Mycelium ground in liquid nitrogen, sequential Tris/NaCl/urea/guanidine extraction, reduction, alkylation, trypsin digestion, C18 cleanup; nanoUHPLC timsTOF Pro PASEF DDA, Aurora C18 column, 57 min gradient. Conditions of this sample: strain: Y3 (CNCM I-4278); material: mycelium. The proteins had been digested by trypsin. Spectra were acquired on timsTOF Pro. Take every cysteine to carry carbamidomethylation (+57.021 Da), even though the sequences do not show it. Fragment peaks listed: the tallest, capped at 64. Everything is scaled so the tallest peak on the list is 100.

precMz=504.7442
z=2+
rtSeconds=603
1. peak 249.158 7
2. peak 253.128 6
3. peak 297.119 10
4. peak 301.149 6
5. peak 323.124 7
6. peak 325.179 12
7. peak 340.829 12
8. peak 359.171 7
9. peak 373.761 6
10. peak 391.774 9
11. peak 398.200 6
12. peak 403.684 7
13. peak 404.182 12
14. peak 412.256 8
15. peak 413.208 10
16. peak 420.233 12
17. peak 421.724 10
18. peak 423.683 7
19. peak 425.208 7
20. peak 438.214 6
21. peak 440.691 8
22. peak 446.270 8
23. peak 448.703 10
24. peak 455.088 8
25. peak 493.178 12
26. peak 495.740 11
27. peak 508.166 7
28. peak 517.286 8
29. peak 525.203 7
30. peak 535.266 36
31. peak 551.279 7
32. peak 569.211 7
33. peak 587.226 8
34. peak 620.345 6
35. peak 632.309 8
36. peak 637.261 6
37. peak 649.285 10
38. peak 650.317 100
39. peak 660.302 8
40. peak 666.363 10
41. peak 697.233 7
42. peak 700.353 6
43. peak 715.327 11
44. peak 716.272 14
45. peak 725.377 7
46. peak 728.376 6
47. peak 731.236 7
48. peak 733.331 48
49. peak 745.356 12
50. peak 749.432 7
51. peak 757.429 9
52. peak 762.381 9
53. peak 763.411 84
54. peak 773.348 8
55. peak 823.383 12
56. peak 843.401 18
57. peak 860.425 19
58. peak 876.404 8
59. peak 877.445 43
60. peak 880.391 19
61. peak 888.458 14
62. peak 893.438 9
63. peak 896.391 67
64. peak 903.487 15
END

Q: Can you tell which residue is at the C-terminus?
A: P (proline).

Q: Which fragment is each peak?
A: 253.13 [y2 +HP] | 650.32 [y6] | 763.41 [y7 +I] | 877.45 [y8 +N] | 359.17 [b3 +MNI] | 893.44 [b8] | 632.31 [y6-H2O] | 860.43 [y8-NH3] | 876.40 [b8-NH3] | 438.21 [b8-H2O^2] | 495.74 [prec-H2O^2] | 301.15 [internal DGK] | 398.20 [internal DGKP] | 420.23 [internal GKPH]

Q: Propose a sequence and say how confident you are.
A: MNIDGKPHP
Chance of being right: 98%
Close rivals: none